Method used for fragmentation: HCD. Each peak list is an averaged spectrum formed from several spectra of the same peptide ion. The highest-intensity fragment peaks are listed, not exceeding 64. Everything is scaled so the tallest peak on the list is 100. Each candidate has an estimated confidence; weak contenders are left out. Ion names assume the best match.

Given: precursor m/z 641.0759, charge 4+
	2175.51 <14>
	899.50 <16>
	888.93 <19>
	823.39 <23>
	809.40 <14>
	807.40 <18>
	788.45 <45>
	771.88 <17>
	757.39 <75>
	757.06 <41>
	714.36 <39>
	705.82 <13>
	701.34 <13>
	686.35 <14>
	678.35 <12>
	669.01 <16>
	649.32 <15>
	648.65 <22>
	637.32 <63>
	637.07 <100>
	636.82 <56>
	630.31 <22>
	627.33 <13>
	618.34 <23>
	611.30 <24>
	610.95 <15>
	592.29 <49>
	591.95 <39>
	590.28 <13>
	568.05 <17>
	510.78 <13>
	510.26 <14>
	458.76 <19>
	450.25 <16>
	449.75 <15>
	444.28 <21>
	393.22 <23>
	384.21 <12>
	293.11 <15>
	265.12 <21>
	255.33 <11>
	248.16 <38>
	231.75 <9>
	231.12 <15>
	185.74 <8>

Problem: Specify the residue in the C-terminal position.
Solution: Lysine [K].

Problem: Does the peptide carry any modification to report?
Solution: Yes, the peptide has carbamidomethylation on C9.

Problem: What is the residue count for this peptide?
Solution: 22 residues in total.

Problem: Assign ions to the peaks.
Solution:
248.16	y2
265.12	a2
293.11	b2
384.21	b6-H2O++
393.22	b6++
444.28	y4
449.75	y9-H2O++
450.25	y9-H2O++ 13C
458.76	y9++
568.05	y20++++
590.28	b9++
591.95	b14+++
592.29	b14+++ 13C
610.95	b15+++
611.30	b15+++ 13C
618.34	y6
636.82	p-NH3++++
637.07	p-NH3++++ 13C
637.32	p-NH3++++ 13C2
648.65	b16+++
714.36	y19+++
757.06	y20+++
757.39	y20+++ 13C
771.88	y14++
788.45	y8
807.40	y15++
823.39	b13++
888.93	y16++

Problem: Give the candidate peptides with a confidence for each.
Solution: YEKHKVYAC[Carbamidomethyl]EVTHQGLSSPVTK [99%]